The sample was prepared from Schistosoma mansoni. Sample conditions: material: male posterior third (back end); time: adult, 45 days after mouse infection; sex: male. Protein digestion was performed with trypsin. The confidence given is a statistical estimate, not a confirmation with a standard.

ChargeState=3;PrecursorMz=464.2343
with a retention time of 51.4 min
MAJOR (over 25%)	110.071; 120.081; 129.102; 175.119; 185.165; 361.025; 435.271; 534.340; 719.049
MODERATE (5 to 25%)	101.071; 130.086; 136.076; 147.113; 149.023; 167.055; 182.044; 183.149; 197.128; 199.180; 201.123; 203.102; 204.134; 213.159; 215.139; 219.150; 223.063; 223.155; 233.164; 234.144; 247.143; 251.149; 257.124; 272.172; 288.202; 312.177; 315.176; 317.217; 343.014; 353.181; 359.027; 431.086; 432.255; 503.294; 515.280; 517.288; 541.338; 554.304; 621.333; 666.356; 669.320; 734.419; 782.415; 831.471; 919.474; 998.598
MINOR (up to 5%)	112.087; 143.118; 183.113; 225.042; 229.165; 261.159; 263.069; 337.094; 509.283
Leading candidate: M[Oxidation]GLGPHIDLEHR
Reliability: 90%
Elemental formula: C59H95N19O18S; Calculated monoisotopic mass: 1389.6823 Da; Mass error: -0.9 ppm; Intensity explained: 14%; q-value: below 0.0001; Order taken from the database: M1-P5, I7-D8, L9-E10
Assigned peaks: 175.119 y1+, 312.177 y2+, 554.304 y4+, 782.415 y6+, 919.474 y7+, 110.071 H immonium, 112.087 R-NH3 immonium